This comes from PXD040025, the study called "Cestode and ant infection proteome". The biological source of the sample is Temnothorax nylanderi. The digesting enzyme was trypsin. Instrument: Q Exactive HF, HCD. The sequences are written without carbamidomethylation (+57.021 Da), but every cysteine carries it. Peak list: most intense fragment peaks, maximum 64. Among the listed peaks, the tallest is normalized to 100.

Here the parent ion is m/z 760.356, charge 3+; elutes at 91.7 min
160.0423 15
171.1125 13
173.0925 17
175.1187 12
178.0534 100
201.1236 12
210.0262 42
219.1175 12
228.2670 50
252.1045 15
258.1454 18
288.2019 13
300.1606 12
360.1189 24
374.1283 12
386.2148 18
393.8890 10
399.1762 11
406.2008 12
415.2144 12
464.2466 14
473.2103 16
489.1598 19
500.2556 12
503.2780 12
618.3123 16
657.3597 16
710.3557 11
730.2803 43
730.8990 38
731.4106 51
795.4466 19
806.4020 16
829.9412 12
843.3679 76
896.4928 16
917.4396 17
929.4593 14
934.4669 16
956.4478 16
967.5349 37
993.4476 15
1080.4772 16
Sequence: NHFSDEILATASDM[+15.9949]IDDIQK
Match confidence: 90%
PTMs: oxidation on M14
Calculated monoisotopic mass: 2278.0423 Da
Explained intensity: 27%
Cleavages seen: 9 of 19
Observed mass: 2278.046 Da
Assignments:
252.1045  b2
258.1454  y2-NH3
399.1762  b3
503.2780  y4
618.3123  y5
730.2803  b6
843.3679  b7
929.4593  y8-CH4SO
956.4478  b8
993.4476  y8
1080.4772  y9